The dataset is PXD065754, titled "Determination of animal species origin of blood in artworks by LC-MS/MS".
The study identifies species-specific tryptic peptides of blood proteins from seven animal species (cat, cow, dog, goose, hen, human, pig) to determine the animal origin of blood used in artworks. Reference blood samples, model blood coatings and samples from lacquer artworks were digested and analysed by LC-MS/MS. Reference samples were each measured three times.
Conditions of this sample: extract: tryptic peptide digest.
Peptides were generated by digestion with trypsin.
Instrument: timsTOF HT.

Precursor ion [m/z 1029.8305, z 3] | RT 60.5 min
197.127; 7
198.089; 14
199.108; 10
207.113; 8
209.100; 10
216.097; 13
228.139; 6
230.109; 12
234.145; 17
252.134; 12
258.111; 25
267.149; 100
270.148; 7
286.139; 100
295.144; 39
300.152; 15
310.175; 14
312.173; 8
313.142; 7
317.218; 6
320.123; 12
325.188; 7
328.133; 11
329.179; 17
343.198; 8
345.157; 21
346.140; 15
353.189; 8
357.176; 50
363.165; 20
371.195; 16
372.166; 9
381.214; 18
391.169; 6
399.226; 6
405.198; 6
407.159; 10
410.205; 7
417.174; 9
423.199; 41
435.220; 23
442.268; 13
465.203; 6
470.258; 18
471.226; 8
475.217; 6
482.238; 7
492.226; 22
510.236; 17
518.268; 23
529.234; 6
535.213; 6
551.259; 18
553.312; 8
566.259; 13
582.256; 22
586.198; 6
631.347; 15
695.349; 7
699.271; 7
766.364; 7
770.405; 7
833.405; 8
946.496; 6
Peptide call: VADALTQAVAHM[Oxidation]DDLPTAM[Oxidation]SALSDLHAYK
Assignment confidence: probable, 85%
Modifications: oxidation on M12 and oxidation on M19
Mass error: +0.3 ppm
Backbone bonds with an ion: 10 of 28
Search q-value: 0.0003
Order taken from the database: V1-D3, T6-A8, V9-A21, S23-D24, Y28-K29
Marked peaks: 310.175 = y2, 381.214 = y3, 518.268 = y4, 631.347 = y5, 833.405 = y7, 946.496 = y8, 286.139 = b3, 357.176 = b4, 470.258 = b5, 770.405 = b8, 329.179 = a4, 442.268 = a5, 300.152 = int. DAL, 320.123 = int. TAM[Oxidation], 325.188 = int. LTQ-H2O, 343.198 = int. LTQ, 372.166 = int. HAY, 407.159 = int. TAM[Oxidation]S